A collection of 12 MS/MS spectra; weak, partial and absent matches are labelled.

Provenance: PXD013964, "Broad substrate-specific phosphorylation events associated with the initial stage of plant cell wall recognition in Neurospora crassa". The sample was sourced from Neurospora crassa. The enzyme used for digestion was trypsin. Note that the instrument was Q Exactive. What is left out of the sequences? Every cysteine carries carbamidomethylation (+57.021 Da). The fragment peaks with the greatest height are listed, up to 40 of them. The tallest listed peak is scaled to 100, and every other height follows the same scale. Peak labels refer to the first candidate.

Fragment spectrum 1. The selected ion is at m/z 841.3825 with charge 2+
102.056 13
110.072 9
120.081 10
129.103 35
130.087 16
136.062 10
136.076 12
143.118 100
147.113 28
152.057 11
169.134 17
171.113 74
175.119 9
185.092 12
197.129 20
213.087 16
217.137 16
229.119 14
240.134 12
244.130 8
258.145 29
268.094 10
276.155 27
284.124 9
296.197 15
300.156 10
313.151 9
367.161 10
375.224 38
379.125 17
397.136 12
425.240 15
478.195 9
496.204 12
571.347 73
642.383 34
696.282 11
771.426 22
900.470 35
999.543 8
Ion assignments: [(102.056, "imm E"), (129.103, "y1-H2O"), (130.087, "y1-NH3"), (143.118, "a2"), (147.113, "y1"), (169.134, "int PV-CO"), (171.113, "b2"), (197.129, "int PV"), (229.119, "int VE"), (258.145, "y2-H2O"), (276.155, "y2"), (296.197, "int PVV"), (300.156, "b3"), (375.224, "y3"), (425.240, "int PVVE"), (571.347, "y5"), (642.383, "y6"), (771.426, "y7"), (900.470, "y8"), (999.543, "y9")]
Best match: AVETS(ph)DVEEAPVVEK
Probability correct: 60%
Next best: AVET(ph)SDVEEAPVVEK (confidence 40%)

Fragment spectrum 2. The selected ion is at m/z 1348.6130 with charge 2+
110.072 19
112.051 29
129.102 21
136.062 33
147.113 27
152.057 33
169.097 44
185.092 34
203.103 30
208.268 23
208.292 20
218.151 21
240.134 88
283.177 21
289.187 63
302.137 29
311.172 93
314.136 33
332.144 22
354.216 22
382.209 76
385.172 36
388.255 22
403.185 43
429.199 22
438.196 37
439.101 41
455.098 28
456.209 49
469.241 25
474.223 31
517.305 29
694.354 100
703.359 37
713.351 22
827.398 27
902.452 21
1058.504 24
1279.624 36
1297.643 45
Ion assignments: [(129.102, "y1-H2O"), (147.113, "y1"), (169.097, "int AP"), (185.092, "b2-H2O"), (203.103, "b2"), (218.151, "y2"), (240.134, "int AAP"), (289.187, "y3"), (302.137, "int TEA"), (311.172, "int AAPA"), (314.136, "b3-H2O"), (332.144, "b3"), (382.209, "int PAAAA"), (385.172, "b4-H2O"), (388.255, "y4"), (403.185, "b4"), (429.199, "int EEVA"), (456.209, "b5-H2O"), (469.241, "int PAAAAS"), (474.223, "b5"), (517.305, "y5"), (703.359, "y7"), (713.351, "b8"), (902.452, "y9"), (1058.504, "y11-H3PO4"), (1297.643, "y14-H3PO4")]
Best match: TTEAAPAAAASTEQPAASS(ph)AQGEEVAAK isolated at M+1
Probability correct: 65%
Next best: TTEAAPAAAASTEQPAAS(ph)SAQGEEVAAK isolated at M+1 (confidence 30%)

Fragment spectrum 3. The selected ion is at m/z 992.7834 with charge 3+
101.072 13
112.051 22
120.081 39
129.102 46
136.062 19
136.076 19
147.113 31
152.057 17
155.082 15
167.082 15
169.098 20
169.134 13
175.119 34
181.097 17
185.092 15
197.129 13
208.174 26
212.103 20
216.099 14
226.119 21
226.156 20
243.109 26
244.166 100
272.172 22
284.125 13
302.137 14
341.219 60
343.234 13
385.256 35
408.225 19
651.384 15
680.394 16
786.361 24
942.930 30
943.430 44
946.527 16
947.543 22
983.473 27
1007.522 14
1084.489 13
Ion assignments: [(101.072, "imm Q"), (129.102, "y1-H2O"), (136.076, "imm Y"), (147.113, "y1"), (226.156, "y2-H2O"), (244.166, "y2"), (341.219, "y3"), (680.394, "y6")]
Best match: GTNGSSYASSLGQSSTMEIS(ph)QAAPELPPK isolated at M+1
Probability correct: 20%
Next best: GTNGS(ph)SYASSLGQSSTMEISQAAPELPPK isolated at M+1 (confidence 5%); GTNGSS(ph)YASSLGQSSTMEISQAAPELPPK isolated at M+1 (confidence 5%); none of these (confidence 70%)

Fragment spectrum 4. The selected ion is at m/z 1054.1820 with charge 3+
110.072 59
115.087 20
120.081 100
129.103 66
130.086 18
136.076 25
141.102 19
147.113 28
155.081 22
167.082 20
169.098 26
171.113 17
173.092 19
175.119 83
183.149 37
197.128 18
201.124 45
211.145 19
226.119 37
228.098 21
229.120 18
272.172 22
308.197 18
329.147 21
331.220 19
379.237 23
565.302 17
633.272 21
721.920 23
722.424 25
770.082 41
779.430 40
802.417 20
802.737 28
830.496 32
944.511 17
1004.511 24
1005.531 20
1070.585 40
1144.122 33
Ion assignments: [(120.081, "imm F"), (175.119, "y1"), (228.098, "b3-H2O"), (329.147, "b4-H2O"), (721.920, "y14^2+"), (722.424, "y14^2+ M+1"), (779.430, "y15^2+"), (830.496, "y8"), (1070.585, "y21-H3PO4^2+"), (1144.122, "y22-H3PO4^2+")]
Best match: SSATAEDLFAS(ph)ITLDDRPSGSKPPPPPVAR isolated at M+1
Probability correct: 40%
Next best: SSATAEDLFASIT(ph)LDDRPSGSKPPPPPVAR isolated at M+1 (confidence 20%); none of these (confidence 40%)

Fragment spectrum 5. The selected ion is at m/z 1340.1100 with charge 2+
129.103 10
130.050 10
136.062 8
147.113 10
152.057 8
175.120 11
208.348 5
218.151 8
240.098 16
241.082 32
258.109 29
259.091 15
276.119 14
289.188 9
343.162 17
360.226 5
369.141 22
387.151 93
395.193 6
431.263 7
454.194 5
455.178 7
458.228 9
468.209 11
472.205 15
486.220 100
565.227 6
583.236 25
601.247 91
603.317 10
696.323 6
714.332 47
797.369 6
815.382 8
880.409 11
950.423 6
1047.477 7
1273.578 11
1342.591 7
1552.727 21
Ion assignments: [(129.103, "y1-H2O"), (147.113, "y1"), (240.098, "b3-H2O"), (258.109, "b3"), (369.141, "b4-H2O"), (387.151, "b4"), (486.220, "int LDEQ"), (583.236, "b6-H2O"), (601.247, "b6")]
Best match: EAGEDVSALEANS(ph)LDEQARRYFK isolated at M+1
Probability correct: 30%
Next best: EAGEDVS(ph)ALEANSLDEQARRYFK isolated at M+1 (confidence 20%); EAGEDVSALEANSLDEQARRY(ph)FK isolated at M+1 (confidence 5%); none of these (confidence 45%)

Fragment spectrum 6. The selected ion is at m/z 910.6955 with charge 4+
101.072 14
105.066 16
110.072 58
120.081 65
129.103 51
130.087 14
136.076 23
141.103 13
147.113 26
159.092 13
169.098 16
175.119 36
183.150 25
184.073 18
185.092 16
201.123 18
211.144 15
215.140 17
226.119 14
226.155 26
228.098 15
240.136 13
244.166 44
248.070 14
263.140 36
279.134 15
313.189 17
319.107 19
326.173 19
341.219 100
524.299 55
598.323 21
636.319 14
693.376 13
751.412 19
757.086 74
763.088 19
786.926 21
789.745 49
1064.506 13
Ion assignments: [(101.072, "imm Q"), (110.072, "imm H"), (129.103, "y1-H2O"), (130.087, "y1-NH3"), (147.113, "y1"), (226.155, "y2-H2O"), (244.166, "y2"), (313.189, "y3-H2O"), (1064.506, "b20-H3PO4^2+")]
Best match: ERPQT(ph)PVQSVSEGHTPGEQTPIDELTTSPKSPK isolated at M+2
Probability correct: 30%
Next best: ERPQTPVQSVSEGHTPGEQTPIDELTTSPKS(ph)PK isolated at M+2 (confidence 20%); none of these (confidence 50%)

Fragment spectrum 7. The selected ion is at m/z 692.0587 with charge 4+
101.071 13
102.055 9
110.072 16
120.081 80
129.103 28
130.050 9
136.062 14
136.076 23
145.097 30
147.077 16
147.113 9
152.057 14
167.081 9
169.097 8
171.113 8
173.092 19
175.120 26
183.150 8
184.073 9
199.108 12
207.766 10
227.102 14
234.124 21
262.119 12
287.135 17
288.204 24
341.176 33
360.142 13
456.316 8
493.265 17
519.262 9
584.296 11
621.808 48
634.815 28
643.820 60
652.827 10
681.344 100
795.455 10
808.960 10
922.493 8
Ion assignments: [(101.071, "imm Q"), (110.072, "imm H"), (120.081, "imm F"), (145.097, "a2"), (171.113, "int PT-CO"), (173.092, "b2"), (175.120, "y1"), (199.108, "int PT"), (234.124, "int NF-CO"), (262.119, "int NF"), (287.135, "b3"), (341.176, "y6^2+"), (584.296, "y5"), (681.344, "y6"), (922.493, "y9")]
Best match: TANFLS(ph)GSSRPQS(ph)SGGFGAIPTNHGR isolated at M+2
Probability correct: 10%
Next best: TANFLS(ph)GSSRPQSS(ph)GGFGAIPTNHGR isolated at M+2 (confidence 10%); TANFLS(ph)GSS(ph)RPQSSGGFGAIPTNHGR isolated at M+2 (confidence 5%); TANFLS(ph)GS(ph)SRPQSSGGFGAIPTNHGR isolated at M+2 (confidence 5%); none of these (confidence 70%)

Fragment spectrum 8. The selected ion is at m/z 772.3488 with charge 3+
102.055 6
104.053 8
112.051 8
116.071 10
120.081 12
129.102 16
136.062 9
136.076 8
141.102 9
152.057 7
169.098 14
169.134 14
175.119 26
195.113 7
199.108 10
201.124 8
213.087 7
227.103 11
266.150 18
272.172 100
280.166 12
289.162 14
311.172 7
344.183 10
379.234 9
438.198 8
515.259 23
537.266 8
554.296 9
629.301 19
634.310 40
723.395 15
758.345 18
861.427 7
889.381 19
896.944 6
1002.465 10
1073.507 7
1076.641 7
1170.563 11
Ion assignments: [(102.055, "imm E"), (104.053, "imm M"), (175.119, "y1"), (266.150, "int PPA"), (289.162, "y2"), (311.172, "int PVN"), (379.234, "int PPAL"), (438.198, "b5-NH3"), (515.259, "y4"), (554.296, "b6"), (629.301, "y5"), (634.310, "y11^2+"), (758.345, "y6"), (889.381, "y7"), (1002.465, "y8"), (1073.507, "y9"), (1170.563, "y10")]
Best match: SGPVNVST(ph)PEPPALMENPENR
Probability correct: 75%
Next best: SGPVNVS(ph)TPEPPALMENPENR (confidence 25%)

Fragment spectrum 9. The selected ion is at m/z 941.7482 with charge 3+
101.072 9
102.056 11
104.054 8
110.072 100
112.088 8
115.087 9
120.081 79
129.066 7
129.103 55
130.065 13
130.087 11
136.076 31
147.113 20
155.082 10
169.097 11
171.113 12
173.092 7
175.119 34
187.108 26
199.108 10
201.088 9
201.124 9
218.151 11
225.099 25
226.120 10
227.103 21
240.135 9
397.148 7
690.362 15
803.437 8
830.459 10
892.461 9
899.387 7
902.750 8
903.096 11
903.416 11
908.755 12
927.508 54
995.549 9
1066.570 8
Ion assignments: [(110.072, "imm H"), (112.088, "imm R-NH3"), (120.081, "imm F"), (136.076, "imm Y"), (155.082, "int PG"), (175.119, "y1"), (201.124, "int LS"), (225.099, "b2"), (397.148, "b4"), (830.459, "y8"), (899.387, "b18-H3PO4^2+"), (908.755, "precursor-H3PO4^3+"), (927.508, "y9")]
Best match: HSGDS(ph)GRPSTSHSTNSGYPGPLSGPFR isolated at M+1
Probability correct: 10%
Next best: HSGDSGRPSTSHS(ph)TNSGYPGPLSGPFR isolated at M+1 (confidence 10%); HSGDSGRPSTSHSTNS(ph)GYPGPLSGPFR isolated at M+1 (confidence 10%); HSGDSGRPSTS(ph)HSTNSGYPGPLSGPFR isolated at M+1 (confidence 10%); none of these (confidence 60%)

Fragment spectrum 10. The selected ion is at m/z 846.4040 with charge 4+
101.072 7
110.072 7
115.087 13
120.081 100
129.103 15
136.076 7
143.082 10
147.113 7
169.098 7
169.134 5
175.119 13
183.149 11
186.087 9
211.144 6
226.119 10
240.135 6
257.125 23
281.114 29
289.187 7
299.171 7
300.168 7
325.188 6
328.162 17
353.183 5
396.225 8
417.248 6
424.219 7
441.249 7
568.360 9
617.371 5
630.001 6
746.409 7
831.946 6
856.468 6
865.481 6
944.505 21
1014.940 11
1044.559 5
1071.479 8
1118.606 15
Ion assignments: [(101.072, "imm Q"), (110.072, "imm H"), (175.119, "y1"), (568.360, "y5"), (630.001, "y18^3+"), (831.946, "y16^2+"), (944.505, "y18^2+")]
Best match: INGTST(ph)PHGTGT(ph)PIPQHIRPMSGASSAPPAKR isolated at M+1
Probability correct: 20%
Next best: INGTS(ph)T(ph)PHGTGTPIPQHIRPMSGASSAPPAKR isolated at M+1 (confidence 5%); INGTS(ph)TPHGTGT(ph)PIPQHIRPMSGASSAPPAKR isolated at M+1 (confidence 5%); INGT(ph)ST(ph)PHGTGTPIPQHIRPMSGASSAPPAKR isolated at M+1 (confidence 5%); none of these (confidence 65%)

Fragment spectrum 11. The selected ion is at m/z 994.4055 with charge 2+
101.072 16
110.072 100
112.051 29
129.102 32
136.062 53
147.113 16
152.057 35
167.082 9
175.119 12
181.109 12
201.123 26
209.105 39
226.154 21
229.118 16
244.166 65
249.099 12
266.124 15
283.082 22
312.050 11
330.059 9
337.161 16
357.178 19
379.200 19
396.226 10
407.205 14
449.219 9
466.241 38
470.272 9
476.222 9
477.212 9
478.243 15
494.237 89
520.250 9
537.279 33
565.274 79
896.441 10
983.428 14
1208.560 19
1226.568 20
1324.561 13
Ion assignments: [(101.072, "imm Q"), (110.072, "imm H"), (129.102, "y1-H2O"), (147.113, "y1"), (181.109, "int HA-CO"), (201.123, "a2"), (209.105, "int HA"), (226.154, "y2-H2O"), (229.118, "b2"), (244.166, "y2"), (266.124, "int QH"), (337.161, "int QHA"), (357.178, "b3"), (466.241, "a4"), (476.222, "b4-H2O"), (477.212, "b4-NH3"), (494.237, "b4"), (537.279, "a5"), (565.274, "b5"), (1324.561, "y13-H3PO4")]
Best match: DIQHAPGSNPS(ph)SGFST(ph)PK isolated at M+1
Probability correct: 20%
Next best: DIQHAPGS(ph)NPSSGFST(ph)PK isolated at M+1 (confidence 15%); DIQHAPGSNPSS(ph)GFST(ph)PK isolated at M+1 (confidence 10%); DIQHAPGSNPSSGFS(ph)T(ph)PK isolated at M+1 (confidence 10%); none of these (confidence 45%)

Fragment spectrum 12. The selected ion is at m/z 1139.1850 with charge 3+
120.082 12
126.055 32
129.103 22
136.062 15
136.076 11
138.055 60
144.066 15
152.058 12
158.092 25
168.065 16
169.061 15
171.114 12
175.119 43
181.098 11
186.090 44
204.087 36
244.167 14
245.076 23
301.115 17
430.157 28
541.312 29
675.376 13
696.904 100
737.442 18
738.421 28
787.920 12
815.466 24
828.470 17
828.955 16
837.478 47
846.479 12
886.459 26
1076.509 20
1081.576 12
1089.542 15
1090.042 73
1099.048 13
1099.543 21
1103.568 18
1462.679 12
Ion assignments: [(158.092, "a2"), (169.061, "b2-NH3"), (175.119, "y1"), (186.090, "b2"), (245.076, "int DE"), (301.115, "b3"), (430.157, "b4"), (541.312, "y10^2+"), (696.904, "y13^2+"), (737.442, "y7"), (738.421, "y14-H3PO4^2+"), (837.478, "y16-H3PO4^2+"), (886.459, "y16^2+")]
Best match: NADEMGDS(ph)VSDLSQLPTT(ph)PTISTRPGPTPLR isolated at M+2
Probability correct: 30%
Next best: NADEMGDSVS(ph)DLSQLPTT(ph)PTISTRPGPTPLR isolated at M+2 (confidence 30%); NADEMGDSVSDLS(ph)QLPTT(ph)PTISTRPGPTPLR isolated at M+2 (confidence 25%); none of these (confidence 15%)